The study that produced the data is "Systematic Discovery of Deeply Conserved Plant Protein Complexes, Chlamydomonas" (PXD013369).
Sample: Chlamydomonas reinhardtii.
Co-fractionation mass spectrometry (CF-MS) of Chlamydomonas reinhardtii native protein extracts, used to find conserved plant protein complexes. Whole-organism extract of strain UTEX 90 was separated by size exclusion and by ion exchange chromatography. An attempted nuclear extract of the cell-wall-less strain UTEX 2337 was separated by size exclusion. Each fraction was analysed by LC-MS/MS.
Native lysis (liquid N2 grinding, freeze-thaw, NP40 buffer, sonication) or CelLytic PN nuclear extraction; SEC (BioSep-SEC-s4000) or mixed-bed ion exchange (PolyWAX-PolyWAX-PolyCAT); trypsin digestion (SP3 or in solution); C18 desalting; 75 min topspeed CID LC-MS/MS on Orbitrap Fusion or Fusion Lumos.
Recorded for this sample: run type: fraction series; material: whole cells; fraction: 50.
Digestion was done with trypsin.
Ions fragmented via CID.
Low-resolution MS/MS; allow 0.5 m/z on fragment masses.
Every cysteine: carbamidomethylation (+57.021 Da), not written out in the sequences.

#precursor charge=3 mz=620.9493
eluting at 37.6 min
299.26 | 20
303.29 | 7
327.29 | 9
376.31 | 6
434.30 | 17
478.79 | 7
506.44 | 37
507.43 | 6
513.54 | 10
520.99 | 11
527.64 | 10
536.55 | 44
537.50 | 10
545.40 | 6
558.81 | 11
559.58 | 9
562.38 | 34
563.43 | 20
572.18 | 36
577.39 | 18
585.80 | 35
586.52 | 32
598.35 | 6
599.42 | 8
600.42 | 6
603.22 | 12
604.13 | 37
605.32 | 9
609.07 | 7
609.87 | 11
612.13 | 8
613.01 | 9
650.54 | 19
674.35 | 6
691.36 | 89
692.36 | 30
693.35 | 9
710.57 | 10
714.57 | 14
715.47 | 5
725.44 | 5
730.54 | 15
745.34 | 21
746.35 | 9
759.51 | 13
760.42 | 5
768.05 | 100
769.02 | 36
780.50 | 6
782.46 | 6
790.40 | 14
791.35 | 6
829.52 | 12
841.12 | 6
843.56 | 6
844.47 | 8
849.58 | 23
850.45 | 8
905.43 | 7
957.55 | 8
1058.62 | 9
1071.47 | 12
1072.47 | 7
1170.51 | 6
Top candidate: YYDRFPNDVEQMQR (prob. 0.99)
Error: -0.0 ppm
Organism: Chlamydomonas reinhardtii
Observed mass: 1859.826 Da
Explained peaks: y2 = 303.29 | y3 = 434.30 | y4 = 562.38 | y5 = 691.36 | y6 = 790.40 | y7 = 905.43 | y9^2+ = 558.81 | y11^2+ = 710.57 | y12^2+ = 768.05 | y13^2+ = 849.58 | b2 = 327.29 | b4 = 598.35 | b5 = 745.34 | b7^2+ = 478.79 | b8 = 1071.47 | b8^2+ = 536.55 | b9 = 1170.51 | b9^2+ = 585.80 | b10^2+ = 650.54 | b11^2+ = 714.57 | y5-NH3 = 674.35 | a2 = 299.26 | y5 13C = 692.36 | b5 13C = 746.35 | y6 13C = 791.35 | b8 13C = 1072.47